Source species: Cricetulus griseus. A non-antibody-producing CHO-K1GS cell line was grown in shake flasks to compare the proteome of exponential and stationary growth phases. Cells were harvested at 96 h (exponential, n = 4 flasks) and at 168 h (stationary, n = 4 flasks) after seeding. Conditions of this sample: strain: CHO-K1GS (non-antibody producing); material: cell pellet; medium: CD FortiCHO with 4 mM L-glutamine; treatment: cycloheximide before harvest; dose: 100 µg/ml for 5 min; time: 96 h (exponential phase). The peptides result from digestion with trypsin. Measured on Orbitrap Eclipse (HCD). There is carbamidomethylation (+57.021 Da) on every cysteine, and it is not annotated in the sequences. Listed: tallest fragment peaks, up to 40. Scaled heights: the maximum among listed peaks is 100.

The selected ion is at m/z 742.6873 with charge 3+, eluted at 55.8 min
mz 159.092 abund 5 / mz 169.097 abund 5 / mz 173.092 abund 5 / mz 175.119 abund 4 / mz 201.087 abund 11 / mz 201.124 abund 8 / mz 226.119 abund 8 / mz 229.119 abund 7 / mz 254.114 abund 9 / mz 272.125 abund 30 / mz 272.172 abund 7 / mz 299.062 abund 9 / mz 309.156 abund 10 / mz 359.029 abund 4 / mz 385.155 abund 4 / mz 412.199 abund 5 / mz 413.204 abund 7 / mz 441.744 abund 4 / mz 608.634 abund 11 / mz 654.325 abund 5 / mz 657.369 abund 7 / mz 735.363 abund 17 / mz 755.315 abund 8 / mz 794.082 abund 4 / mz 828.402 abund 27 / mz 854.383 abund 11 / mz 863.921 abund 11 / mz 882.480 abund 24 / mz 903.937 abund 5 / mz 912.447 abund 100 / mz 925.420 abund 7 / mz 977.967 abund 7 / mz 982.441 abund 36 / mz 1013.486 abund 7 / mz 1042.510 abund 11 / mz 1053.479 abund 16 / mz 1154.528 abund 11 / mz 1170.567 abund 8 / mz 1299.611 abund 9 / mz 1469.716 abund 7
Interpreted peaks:
159.092 → immonium W
169.097 → internal PA
173.092 → a2
175.119 → y1
201.087 → b2
226.119 → internal PQ
254.114 → b3-H2O
272.125 → b3
272.172 → y2
385.155 → b4-H2O
412.199 → internal PAWG
441.744 → y8 2+
654.325 → internal PAWGLE
657.369 → y6
735.363 → y13 2+
828.402 → y14 2+
863.921 → y15 2+
882.480 → y8
903.937 → y16-NH3 2+
912.447 → y16 2+
977.967 → y17 2+
1013.486 → y18 2+
1042.510 → y9
1170.567 → y10
1299.611 → y11
1469.716 → y13
Assignment: EAAMPAWGLEQCPQGAEKPR
Certainty: almost certain
Mods: only the fixed ones
Molecular formula: C95H148N28O30S2
Calculated monoisotopic mass: 2225.0358 Da
Mass error: +1.9 ppm
Intensity explained: 70%
Cleavages seen: 13 of 19
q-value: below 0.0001
Source protein: Protein CUSTOS (CUNH12orf43, A0A9J7FZM6)
Protein positions: 29-48
Taxon: Cricetulus griseus